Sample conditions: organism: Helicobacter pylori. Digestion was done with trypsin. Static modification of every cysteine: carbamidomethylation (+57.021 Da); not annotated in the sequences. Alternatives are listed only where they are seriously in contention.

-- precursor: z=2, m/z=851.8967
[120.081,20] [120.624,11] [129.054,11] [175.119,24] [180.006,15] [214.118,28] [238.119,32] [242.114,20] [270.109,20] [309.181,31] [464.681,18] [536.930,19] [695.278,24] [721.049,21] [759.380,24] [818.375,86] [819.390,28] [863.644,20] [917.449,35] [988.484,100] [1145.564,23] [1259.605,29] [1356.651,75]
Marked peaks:
m/z 175.119: y1 +R
m/z 818.375: y6
m/z 917.449: y7 +V
m/z 988.484: y8 +A
m/z 270.109: internal PDG
Suggested sequence: M[+15.9949]NAPDGIAVWVNEDR, good, 90%
Modified residues: oxidation on M1
Precursor error: +0.5 ppm
Matched intensity: 37%
Bonds covered: 4 of 14
Residues the ladder does not order: M1-I7, W10-D14